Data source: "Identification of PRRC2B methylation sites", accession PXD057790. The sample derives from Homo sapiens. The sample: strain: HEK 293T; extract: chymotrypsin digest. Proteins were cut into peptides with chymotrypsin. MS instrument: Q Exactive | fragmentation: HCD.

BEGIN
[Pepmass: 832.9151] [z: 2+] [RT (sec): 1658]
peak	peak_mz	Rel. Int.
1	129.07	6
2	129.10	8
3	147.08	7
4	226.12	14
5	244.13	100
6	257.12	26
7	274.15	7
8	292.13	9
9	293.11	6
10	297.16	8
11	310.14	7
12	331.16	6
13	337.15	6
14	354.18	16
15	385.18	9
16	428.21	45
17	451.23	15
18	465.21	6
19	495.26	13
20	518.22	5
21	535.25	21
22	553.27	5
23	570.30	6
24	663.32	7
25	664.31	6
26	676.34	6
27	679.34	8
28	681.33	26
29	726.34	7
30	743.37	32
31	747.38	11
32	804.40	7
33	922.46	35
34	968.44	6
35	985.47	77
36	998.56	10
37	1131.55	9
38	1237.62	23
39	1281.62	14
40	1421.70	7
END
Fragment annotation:
y(1) +Q 147.08
y(2) +P 244.13
y(3) +S 331.16
y(4) +P 428.21
y(10) 922.46
b(7) 743.37
b(13) 1237.62
b(15) +PS 1421.70
y(1)-H2O 129.07
y(2)-H2O 226.12
b(7)-NH3 726.34
internal-PSGGPV 495.26
Match: ADSKQNVPSGGPVPSPQ
Match confidence: fairly high, 90%
Modified residues: none; Formula: C70H113N21O26; Precursor mass error: -0.5 ppm; Intensity explained: 46%; Cleavages seen: 5 of 16; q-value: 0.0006; Species: Homo sapiens; Peptide ends: one end was not made by the enzyme; Order not shown by the fragments: A1-V7, P8-V13